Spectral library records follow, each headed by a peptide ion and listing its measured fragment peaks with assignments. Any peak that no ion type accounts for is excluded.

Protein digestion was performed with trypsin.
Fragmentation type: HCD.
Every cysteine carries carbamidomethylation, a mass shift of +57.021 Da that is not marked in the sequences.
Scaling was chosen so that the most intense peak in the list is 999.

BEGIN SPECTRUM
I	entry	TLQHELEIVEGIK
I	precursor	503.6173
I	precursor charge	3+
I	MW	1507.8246
1029.587: 161 y9;
900.541: 95 y8;
851.430: 234 b7;
787.458: 172 y7;
658.416: 225 y6;
639.350: 200 y11-NH3^2;
638.846: 164 y11-H2O^2;
609.305: 113 b5;
583.823: 91 y10^2;
545.330: 333 y5;
446.261: 213 y4;
428.252: 115 y4-H2O;
317.219: 206 y3;
286.142: 105 int. VEG;
267.110: 86 int. HE;
260.198: 155 y2;
249.099: 181 int. HE-H2O;
243.135: 120 int. EL;
215.139: 236 b2;
197.129: 116 b2-H2O;
187.145: 999 a2
END SPECTRUM
ID confidence: near certain